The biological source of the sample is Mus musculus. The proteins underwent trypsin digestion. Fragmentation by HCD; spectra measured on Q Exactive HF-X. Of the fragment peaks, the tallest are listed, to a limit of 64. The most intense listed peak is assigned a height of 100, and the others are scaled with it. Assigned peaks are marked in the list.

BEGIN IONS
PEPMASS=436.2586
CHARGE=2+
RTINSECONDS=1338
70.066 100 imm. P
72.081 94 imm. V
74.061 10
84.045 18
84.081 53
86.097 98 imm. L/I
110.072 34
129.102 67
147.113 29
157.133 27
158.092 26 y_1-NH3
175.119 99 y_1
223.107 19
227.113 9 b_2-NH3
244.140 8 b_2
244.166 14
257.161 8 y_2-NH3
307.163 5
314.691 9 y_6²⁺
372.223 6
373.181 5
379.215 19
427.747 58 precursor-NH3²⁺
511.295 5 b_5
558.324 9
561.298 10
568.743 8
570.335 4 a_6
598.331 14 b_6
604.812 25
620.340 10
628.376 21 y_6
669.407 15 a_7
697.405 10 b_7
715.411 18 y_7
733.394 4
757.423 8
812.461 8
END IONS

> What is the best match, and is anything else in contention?
RSPLGSVR
Match confidence: 0.98

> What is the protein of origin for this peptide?
Pre-mRNA-splicing factor ATP-dependent RNA helicase PRP16 (Dhx38, Q80X98), residues 1194 to 1201 (other genes whose proteins hold it: 1).

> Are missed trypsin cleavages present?
Missed after R1; count 1.

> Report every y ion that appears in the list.
y1, y6 and y7.